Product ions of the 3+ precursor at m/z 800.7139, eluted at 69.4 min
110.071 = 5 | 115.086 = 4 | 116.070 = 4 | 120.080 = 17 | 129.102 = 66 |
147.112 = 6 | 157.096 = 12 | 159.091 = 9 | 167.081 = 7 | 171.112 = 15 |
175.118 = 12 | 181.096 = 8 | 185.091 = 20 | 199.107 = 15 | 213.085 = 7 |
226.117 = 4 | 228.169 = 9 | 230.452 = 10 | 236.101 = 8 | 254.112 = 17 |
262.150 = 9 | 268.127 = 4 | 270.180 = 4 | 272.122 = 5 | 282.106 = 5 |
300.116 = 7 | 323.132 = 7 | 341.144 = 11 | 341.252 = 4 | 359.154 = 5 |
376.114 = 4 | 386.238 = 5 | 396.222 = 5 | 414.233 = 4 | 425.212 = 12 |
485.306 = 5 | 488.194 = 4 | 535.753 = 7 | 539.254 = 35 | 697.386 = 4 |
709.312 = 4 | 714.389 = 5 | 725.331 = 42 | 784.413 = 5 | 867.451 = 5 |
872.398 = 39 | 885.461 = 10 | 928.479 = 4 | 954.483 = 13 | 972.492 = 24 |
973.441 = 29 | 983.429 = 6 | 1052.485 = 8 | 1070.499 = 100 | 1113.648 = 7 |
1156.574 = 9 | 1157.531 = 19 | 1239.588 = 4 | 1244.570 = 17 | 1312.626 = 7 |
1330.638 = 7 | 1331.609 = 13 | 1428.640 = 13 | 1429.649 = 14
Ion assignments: 175.118 y1 +R; 262.150 y2 +S; 425.212 y3 +Y; 539.254 y4 +N; 725.331 y5 +W; 872.398 y6 +F; 973.441 y7 +T; 1070.499 y8 +P; 535.753 y8^2+; 1157.531 y9 +S; 1244.570 y10 +S; 1428.640 y12 +PS; 228.169 b2 +VK; 341.252 b3 +L; 485.306 b5 +GS; 697.386 b7 +PD; 784.413 b8 +S; 885.461 b9 +T; 972.492 b10 +S; 1156.574 b12 +PS; 1330.638 b14 +SS; 867.451 b9-H2O; 954.483 b10-H2O; 1312.626 b14-H2O; 157.096 int(SP-CO); 167.081 int(SP-H2O); 171.112 int(LG); 181.096 int(PT-H2O); 185.091 int(SP); 199.107 int(PT); 213.085 int(PD); 254.112 int(SPS-H2O); 272.122 int(SPS); 282.106 int(SPD-H2O); 300.116 int(SPD); 359.154 int(SPSS); 386.238 int(KLGS); 488.194 int(PDSTS); 120.080 imm F; 159.091 imm W; 1429.649 y12 isotope
Top hit: VKLGSPDSTSPSSSPTFWNYSR, 0.99
Modified residues: none | Formula: C106H158N28O36 | Mass error: -8.1 ppm | Explained intensity: 75% | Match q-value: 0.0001 | Source protein: Transmembrane protein 209 (TMEM209, Q96SK2) | Position in protein: 256-277 | Precursor neutral mass: 2399.120 Da | Stretches of unproven order: V1-K2, G4-S5, P6-D7, P11-S12

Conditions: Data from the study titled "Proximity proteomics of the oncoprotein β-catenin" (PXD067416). The analysed material came from Homo sapiens. Conditions of this sample: strain: HEK293T; material: cells, streptavidin pull-down of biotinylated proteins; treatment: biotin; dose: 500 µM biotin; time: 3 h biotin labelling; medium: DMEM with 10% fetal bovine serum. The digest was prepared with trypsin. Spectra from LTQ Orbitrap Velos, fragmentation method HCD.